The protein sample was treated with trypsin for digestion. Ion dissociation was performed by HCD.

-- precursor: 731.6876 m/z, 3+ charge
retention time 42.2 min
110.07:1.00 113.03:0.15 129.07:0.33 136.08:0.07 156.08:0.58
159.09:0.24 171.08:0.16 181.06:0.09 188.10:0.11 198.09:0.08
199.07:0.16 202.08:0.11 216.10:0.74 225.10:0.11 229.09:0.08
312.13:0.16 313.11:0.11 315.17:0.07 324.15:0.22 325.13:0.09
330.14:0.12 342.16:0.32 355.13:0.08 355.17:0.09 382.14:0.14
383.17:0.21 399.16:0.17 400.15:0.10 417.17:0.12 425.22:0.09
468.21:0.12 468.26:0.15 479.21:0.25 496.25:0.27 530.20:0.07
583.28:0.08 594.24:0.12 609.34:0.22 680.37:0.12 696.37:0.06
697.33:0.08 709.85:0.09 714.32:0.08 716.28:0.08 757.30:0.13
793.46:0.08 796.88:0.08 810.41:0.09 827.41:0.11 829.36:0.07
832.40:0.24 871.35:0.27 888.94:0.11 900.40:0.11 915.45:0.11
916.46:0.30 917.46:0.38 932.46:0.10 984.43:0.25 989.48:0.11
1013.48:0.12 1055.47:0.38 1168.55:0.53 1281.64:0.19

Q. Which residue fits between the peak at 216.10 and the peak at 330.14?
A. gap=114.04; residue=asparagine (N); residue mass=114.04

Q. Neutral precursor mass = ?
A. Taking the proton mass 1.00728 off the m/z and then multiplying by 3 gives 2192.041 Da.

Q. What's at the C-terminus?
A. That is histidine (H).

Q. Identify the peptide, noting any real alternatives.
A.
* TNNSIASSHILALNYDHWH (prob. 0.99)

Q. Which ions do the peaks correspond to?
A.
  110.07 imm. H
  216.10 b2
  156.08 y1
  1168.55 y9
  1055.47 y8
  342.16 y2
  871.35 y6
  479.21 y3
  984.43 y7
  832.40 y14++
  159.09 imm. W
  324.15 y2-H2O
  383.17 ASSH internal
  1281.64 y10
  399.16 b4-H2O
  199.07 b2-NH3
  312.13 b3-H2O
  757.30 y5
  594.24 y4
  417.17 b4
  330.14 b3
  989.48 y17++
  202.08 NS internal
  188.10 a2
  225.10 SH internal
  888.94 y15++
  313.11 b3-NH3
  400.15 b4-NH3
  932.46 y16++
  709.85 y11++
  425.22 SSHI internal
  229.09 NN internal
  796.88 y13++
  198.09 b2-H2O
  583.28 b6-H2O
  136.08 imm. Y
  530.20 NYDH internal
  315.17 NSI internal